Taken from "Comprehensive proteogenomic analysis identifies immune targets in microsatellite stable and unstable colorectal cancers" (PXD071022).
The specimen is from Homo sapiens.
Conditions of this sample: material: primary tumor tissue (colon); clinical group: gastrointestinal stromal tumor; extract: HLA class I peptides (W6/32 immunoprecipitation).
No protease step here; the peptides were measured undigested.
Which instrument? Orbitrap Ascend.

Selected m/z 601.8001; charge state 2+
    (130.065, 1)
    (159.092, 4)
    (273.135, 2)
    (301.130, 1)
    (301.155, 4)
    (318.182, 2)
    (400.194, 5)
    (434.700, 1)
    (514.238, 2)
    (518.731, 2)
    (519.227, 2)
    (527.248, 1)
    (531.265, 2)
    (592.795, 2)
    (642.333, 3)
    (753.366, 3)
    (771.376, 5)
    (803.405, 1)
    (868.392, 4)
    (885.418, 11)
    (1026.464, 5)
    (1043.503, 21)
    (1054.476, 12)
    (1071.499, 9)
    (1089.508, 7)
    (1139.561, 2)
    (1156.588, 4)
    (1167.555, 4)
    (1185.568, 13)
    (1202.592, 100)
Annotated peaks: 318.182 = y2+, 803.405 = y6+, 400.194 = b3+, 514.238 = b4+, 642.333 = b5+, 771.376 = b6+, 885.418 = b7+, 1071.499 = b8+, 753.366 = b6-H2O+, 868.392 = b7-NH3+, 434.700 = b7-NH3++, 1054.476 = b8-NH3+, 527.248 = b8-H2O++, 1043.503 = a8+, 592.795 = prec-H2O++, 1202.592 = prec+, 159.092 = imm W
Possible sequences:
1. RQDNKENWL [almost certain, 99%]
Chemical formula: C51H79N17O17 | Theoretical neutral mass: 1201.5840 Da | Precursor mass error: +1.4 ppm | Backbone bonds with an ion: 6 of 8 | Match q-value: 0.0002 | Precursor neutral mass: 1201.586 Da | Residues the ladder does not order: R1-D3